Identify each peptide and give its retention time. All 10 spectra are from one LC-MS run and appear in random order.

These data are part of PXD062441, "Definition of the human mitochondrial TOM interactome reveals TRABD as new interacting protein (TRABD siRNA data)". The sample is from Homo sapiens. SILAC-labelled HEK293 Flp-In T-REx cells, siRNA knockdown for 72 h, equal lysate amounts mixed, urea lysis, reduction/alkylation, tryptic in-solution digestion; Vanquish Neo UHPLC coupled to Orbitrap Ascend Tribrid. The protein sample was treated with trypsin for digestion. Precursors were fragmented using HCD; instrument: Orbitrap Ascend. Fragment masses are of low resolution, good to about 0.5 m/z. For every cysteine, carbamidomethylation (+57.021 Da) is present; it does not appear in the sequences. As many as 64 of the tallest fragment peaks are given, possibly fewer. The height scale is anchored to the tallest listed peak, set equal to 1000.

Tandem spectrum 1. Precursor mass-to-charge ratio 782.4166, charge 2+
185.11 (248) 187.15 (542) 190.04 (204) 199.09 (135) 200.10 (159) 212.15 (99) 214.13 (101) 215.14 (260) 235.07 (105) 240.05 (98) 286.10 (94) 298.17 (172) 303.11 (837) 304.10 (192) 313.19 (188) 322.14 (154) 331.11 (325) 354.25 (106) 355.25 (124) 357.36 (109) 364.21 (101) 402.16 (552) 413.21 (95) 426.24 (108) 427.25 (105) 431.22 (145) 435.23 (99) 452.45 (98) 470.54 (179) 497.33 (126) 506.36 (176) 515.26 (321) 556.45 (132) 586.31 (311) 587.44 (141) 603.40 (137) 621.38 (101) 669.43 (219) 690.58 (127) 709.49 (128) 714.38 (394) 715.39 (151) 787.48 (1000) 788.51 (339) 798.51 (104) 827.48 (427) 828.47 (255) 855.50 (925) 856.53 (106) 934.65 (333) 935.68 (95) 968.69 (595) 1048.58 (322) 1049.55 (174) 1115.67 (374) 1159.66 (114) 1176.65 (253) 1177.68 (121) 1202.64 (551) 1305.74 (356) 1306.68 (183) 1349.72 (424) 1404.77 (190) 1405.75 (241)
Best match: TLFSFLGEIEELR[Label:13C(6)15N(4)]
How sure: 0.99
Annotated peaks: 185.11 = y1; 298.17 = y2; 427.25 = y3; 556.45 = y4; 669.43 = y5; 798.51 = y6; 855.50 = y7; 968.69 = y8; 1115.67 = y9; 1202.64 = y10; 1349.72 = y11; 215.14 = b2; 709.49 = b6; 431.22 = b4-18; 187.15 = a2; 856.53 = y7 13C
tR = 73.5 min

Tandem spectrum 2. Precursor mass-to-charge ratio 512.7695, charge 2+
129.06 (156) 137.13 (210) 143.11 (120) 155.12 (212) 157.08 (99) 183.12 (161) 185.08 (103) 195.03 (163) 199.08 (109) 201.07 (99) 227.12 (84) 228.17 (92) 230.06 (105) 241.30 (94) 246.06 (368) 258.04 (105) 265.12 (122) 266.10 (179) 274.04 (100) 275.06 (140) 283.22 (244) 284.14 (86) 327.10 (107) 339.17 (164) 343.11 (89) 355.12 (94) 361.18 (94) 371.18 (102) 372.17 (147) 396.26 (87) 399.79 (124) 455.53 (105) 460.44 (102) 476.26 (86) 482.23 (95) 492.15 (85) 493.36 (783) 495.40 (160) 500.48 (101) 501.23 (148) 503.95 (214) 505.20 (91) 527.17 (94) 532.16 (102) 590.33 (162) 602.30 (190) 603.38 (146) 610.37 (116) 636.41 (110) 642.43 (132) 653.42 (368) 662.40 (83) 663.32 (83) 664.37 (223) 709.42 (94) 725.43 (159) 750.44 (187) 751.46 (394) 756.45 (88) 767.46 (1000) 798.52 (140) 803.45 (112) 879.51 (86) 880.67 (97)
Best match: SGINCPIQK[Label:13C(6)15N(2)]
How sure: 0.99
Annotated peaks: 155.12 = y1; 283.22 = y2; 396.26 = y3; 493.36 = y4; 653.42 = y5; 767.46 = y6; 258.04 = b3; 372.17 = b4; 532.16 = b5; 137.13 = y1-18; 750.44 = y6-17; 503.95 = precursor-18^2+
tR = 23.0 min

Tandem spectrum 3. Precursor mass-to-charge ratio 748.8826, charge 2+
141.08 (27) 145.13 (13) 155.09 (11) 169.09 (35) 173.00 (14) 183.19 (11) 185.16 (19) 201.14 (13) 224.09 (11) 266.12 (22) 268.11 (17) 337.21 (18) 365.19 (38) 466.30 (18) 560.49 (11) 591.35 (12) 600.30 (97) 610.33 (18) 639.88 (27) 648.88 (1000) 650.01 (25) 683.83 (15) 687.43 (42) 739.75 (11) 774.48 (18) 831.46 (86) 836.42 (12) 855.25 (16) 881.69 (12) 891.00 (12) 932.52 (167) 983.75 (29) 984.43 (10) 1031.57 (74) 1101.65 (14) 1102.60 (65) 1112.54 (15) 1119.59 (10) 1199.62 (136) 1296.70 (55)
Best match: VTPPAVTGSPEFER[Label:13C(6)15N(4)]
How sure: 0.99
Annotated peaks: 185.16 = y1; 687.43 = y5; 831.46 = y7; 932.52 = y8; 1031.57 = y9; 1102.60 = y10; 1199.62 = y11; 600.30 = y11^2+; 1296.70 = y12; 648.88 = y12^2+; 639.88 = y12-18^2+; 183.19 = b2-18
tR = 43.0 min

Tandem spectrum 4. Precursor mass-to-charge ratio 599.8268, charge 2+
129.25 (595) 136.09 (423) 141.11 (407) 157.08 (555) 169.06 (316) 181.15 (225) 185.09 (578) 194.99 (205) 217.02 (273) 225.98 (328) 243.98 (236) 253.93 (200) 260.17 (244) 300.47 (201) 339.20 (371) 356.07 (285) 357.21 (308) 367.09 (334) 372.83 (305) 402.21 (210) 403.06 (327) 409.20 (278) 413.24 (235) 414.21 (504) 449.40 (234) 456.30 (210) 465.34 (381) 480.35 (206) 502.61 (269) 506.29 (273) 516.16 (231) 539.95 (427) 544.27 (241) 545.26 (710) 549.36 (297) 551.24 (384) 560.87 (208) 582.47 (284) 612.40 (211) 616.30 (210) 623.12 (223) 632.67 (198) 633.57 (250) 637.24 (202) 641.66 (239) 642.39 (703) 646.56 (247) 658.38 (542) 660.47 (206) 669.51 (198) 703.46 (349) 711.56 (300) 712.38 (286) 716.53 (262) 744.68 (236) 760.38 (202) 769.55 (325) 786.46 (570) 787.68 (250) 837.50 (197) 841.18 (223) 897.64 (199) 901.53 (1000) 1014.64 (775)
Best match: ALLDQLMGTAR[Label:13C(6)15N(4)]
How sure: 0.99
Annotated peaks: 357.21 = y3; 414.21 = y4; 545.26 = y5; 658.38 = y6; 786.46 = y7; 901.53 = y8; 1014.64 = y9; 413.24 = b4; 157.08 = a2; 185.09 = y1 or b2
tR = 60.5 min

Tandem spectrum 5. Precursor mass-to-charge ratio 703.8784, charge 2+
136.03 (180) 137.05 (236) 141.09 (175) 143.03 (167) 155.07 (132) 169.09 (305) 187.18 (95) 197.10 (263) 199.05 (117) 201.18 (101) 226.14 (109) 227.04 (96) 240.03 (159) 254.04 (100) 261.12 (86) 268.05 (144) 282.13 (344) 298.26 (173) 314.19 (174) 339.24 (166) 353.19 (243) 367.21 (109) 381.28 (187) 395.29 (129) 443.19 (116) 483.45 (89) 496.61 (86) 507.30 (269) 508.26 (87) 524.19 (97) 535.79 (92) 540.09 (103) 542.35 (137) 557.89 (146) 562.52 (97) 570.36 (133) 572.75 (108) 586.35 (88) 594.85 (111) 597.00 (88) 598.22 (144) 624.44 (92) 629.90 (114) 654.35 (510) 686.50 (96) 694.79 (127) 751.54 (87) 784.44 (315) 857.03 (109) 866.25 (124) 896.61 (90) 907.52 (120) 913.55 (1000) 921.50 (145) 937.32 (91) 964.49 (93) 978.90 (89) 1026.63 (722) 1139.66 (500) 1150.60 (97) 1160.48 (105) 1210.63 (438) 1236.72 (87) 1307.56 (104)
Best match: VPALLENQVEER[Label:13C(6)15N(4)]
How sure: 0.99
Annotated peaks: 314.19 = y2; 443.19 = y3; 542.35 = y4; 784.44 = y6; 913.55 = y7; 1026.63 = y8; 1139.66 = y9; 570.36 = y9^2+; 1210.63 = y10; 654.35 = y11^2+; 197.10 = b2; 381.28 = b4; 964.49 = b9; 169.09 = a2; 694.79 = precursor-18^2+
tR = 45.3 min

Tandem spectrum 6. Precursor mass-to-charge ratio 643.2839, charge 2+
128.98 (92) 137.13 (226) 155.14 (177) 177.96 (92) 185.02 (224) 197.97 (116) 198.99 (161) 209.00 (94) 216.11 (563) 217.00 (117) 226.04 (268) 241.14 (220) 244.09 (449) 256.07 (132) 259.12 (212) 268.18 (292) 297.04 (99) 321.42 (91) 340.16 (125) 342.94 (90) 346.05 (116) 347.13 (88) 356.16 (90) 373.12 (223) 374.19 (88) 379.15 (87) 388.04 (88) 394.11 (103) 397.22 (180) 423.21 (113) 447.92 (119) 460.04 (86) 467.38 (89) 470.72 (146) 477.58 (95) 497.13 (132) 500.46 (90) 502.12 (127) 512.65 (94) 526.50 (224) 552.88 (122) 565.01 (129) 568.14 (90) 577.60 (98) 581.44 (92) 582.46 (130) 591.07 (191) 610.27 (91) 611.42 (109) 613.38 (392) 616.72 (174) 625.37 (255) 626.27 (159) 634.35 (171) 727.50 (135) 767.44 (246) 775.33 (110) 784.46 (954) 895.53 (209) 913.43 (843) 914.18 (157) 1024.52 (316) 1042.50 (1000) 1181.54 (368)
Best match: NEEEGNSEEIK[Label:13C(6)15N(2)]
How sure: 0.99
Annotated peaks: 155.14 = y1; 268.18 = y2; 397.22 = y3; 613.38 = y5; 727.50 = y6; 784.46 = y7; 913.43 = y8; 1042.50 = y9; 244.09 = b2; 373.12 = b3; 502.12 = b4; 137.13 = y1-18; 226.04 = b2-18; 356.16 = b3-17; 216.11 = a2; 634.35 = precursor-18^2+
tR = 14.8 min

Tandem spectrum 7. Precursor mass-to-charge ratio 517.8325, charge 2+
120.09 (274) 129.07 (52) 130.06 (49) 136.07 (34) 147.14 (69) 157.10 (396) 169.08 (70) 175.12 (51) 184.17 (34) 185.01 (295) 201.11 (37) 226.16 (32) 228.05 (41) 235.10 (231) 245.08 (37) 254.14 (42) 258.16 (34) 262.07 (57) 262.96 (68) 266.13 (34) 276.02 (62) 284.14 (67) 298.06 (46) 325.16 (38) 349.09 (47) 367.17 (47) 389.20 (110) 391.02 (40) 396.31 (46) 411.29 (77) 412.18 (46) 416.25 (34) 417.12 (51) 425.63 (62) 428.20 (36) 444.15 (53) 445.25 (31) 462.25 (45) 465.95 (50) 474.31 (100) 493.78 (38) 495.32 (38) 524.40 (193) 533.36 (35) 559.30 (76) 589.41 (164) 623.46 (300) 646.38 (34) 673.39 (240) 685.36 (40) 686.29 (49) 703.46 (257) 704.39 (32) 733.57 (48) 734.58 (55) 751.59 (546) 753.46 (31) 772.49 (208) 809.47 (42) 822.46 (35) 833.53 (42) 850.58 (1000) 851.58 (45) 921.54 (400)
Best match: SPVQVILLR[Label:13C(6)15N(4)]
How sure: 0.99
Annotated peaks: 411.29 = y3; 524.40 = y4; 623.46 = y5; 751.59 = y6; 850.58 = y7; 474.31 = y8^2+; 284.14 = b3; 266.13 = b3-18; 157.10 = a2; 185.01 = b2 or y1; 851.58 = y7 13C
tR = 55.3 min

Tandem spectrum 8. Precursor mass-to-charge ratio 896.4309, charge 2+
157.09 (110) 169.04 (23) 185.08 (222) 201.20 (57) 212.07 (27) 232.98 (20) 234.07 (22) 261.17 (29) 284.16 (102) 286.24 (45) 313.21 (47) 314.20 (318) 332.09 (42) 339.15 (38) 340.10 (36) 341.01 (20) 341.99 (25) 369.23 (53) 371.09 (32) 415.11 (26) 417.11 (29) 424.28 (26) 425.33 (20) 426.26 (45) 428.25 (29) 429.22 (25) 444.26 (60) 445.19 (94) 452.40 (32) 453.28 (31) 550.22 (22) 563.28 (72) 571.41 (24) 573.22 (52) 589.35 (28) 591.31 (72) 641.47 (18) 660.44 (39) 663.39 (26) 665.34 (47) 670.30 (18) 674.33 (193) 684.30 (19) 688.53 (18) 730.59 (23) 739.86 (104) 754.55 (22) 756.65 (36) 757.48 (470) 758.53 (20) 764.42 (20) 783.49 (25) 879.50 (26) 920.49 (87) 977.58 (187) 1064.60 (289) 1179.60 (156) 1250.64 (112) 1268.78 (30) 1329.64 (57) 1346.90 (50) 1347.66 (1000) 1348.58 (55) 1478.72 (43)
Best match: LAEMPADSGYPAYLGAR[Label:13C(6)15N(4)]
How sure: 0.99
Annotated peaks: 313.21 = y3; 426.26 = y4; 589.35 = y5; 660.44 = y6; 757.48 = y7; 920.49 = y8; 977.58 = y9; 1064.60 = y10; 1179.60 = y11; 1250.64 = y12; 1347.66 = y13; 674.33 = y13^2+; 1478.72 = y14; 739.86 = y14^2+; 314.20 = b3; 445.19 = b4; 571.41 = y5-18; 1329.64 = y13-18; 428.25 = b4-17; 157.09 = a2; 286.24 = a3; 185.08 = y1 or b2; 758.53 = y7 13C
tR = 53.2 min

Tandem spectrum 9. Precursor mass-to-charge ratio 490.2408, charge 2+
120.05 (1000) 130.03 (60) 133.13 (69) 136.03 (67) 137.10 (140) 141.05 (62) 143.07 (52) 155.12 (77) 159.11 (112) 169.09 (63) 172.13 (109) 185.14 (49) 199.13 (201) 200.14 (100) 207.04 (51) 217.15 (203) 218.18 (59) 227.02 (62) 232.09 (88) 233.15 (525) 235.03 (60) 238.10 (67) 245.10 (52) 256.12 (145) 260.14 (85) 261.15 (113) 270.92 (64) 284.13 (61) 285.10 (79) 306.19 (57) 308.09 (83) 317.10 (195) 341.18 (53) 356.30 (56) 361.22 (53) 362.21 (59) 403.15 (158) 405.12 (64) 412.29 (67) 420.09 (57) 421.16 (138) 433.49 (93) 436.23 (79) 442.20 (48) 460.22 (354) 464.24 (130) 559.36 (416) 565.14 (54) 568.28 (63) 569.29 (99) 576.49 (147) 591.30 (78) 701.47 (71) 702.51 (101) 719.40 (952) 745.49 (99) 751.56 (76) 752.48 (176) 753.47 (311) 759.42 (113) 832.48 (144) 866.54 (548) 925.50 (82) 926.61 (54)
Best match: FSWFAGEK[Label:13C(6)15N(2)]
How sure: 0.99
Annotated peaks: 155.12 = y1; 284.13 = y2; 341.18 = y3; 412.29 = y4; 559.36 = y5; 745.49 = y6; 832.48 = y7; 235.03 = b2; 421.16 = b3; 568.28 = b4; 137.10 = y1-18; 217.15 = b2-18; 403.15 = b3-18; 159.11 = W immonium
tR = 48.8 min

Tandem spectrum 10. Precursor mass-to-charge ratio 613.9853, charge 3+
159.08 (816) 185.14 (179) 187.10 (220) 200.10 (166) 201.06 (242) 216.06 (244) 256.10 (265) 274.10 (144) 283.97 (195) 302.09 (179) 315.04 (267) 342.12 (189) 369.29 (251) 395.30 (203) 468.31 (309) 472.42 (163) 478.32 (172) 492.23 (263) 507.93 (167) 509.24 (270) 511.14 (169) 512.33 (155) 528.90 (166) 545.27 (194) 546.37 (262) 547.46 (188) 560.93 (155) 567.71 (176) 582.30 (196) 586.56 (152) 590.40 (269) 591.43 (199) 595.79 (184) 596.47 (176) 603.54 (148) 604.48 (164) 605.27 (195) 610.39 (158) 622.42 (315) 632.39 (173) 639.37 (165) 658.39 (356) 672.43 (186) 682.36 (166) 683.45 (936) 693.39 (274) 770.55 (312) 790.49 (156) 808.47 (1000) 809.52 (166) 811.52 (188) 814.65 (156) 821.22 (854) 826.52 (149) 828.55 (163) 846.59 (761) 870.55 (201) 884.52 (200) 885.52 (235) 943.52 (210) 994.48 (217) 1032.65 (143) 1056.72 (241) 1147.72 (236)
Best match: K[Label:13C(6)15N(2)]EENLADWYSQVITK[Label:13C(6)15N(2)]
How sure: 0.99
Annotated peaks: 256.10 = y2; 369.29 = y3; 185.14 = y3^2+; 468.31 = y4; 596.47 = y5; 683.45 = y6; 846.59 = y7; 1032.65 = y8; 1147.72 = y9; 395.30 = b3; 509.24 = b4; 622.42 = b5; 693.39 = b6; 808.47 = b7; 994.48 = b8; 828.55 = y7-18; 492.23 = b4-17; 159.08 = W immonium; 809.52 = b7 13C
tR = 61.7 min